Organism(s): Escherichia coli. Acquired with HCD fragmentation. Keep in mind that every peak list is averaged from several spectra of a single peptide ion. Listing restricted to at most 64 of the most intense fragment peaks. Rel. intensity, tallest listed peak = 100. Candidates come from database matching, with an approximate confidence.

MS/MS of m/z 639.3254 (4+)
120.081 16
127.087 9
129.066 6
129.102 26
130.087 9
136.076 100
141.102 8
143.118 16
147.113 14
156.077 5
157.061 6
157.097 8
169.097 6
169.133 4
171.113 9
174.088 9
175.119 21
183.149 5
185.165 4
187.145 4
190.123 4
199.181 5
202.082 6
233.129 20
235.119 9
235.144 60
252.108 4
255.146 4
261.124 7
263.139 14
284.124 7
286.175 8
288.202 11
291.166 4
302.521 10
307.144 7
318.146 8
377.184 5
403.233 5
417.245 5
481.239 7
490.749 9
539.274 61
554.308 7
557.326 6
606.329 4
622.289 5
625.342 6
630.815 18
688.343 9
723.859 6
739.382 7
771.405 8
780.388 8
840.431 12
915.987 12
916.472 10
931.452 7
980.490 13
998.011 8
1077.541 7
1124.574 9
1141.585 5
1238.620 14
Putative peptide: YVNSPYGITLAHNGNLTNAHELR (confidence 0.99)
Modified residues: none
Formula: C112H172N34O35
Intensity explained: 53%
Bond coverage: 14 of 22
Residues the ladder does not order: Y1-V2, S4-Y6, G7-L10, G14-L16
Fragment annotation: 136.076 imm. Y, 143.118 int. GI-CO, 171.113 int. GI, 174.088 int. NS-CO, 175.119 y1, 202.082 int. NS, 233.129 int. PY-CO, 235.144 a2, 252.108 int. HN, 261.124 int. PY, 263.139 b2, 286.175 int. TLA, 288.202 y2, 318.146 int. PYG, 377.184 b3, 417.245 y3, 554.308 y4, 625.342 y5, 688.343 y12^2, 723.859 y13^2, 739.382 y6, 771.405 y14-H2O^2, 840.431 y7, 915.987 y17^2, 1124.574 y10, 1238.620 y11